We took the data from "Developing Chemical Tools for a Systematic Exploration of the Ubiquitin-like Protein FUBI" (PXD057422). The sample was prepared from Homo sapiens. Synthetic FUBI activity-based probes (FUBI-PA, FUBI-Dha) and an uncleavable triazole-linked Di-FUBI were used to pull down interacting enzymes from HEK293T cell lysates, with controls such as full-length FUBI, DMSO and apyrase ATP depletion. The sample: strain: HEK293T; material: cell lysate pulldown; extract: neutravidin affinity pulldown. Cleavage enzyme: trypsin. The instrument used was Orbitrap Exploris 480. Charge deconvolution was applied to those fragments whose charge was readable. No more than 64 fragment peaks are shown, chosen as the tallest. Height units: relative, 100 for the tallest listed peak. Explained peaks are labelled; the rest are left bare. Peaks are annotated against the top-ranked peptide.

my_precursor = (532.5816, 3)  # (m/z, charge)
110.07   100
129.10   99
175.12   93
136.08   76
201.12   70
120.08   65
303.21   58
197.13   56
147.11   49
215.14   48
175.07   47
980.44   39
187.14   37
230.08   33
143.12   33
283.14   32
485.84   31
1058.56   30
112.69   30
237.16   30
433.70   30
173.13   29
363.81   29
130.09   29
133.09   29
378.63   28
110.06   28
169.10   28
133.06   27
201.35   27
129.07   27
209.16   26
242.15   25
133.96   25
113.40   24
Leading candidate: none found